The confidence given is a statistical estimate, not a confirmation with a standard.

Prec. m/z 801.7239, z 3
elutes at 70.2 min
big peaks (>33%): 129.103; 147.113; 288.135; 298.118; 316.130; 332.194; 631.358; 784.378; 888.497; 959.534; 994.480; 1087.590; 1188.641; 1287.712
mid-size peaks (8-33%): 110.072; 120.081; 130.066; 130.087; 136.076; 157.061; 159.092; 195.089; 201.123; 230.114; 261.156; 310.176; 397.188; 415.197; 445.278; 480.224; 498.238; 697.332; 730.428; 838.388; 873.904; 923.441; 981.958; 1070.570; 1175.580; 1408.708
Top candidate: GVDAC[+57.0215]H[+57.0215]LLAPHNADFAFSLYK [very low]; else GVD[+57.0215]AC[+57.0215]HLLAPHNADFAFSLYK [very low]
Too few site-determining ions to place the modification firmly.
Measured neutral mass: 2402.150 Da
Fragment matches (first sequence): 110.072 immonium H, 120.081 immonium F, 129.103 a2, 130.087 y1-NH3, 136.076 immonium Y, 147.113 y1, 310.176 y2, 838.388 b15(2+), 873.904 b16(2+), 923.441 b8, 981.958 b18-H2O(2+), 994.480 b9, 1175.580 y10

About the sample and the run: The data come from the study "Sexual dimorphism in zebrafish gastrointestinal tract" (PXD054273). The sample material stems from Danio rerio. Recorded for this sample: material: gastrointestinal tract. Protein cleavage by trypsin. Note that the data were acquired on Q Exactive HF with HCD fragmentation.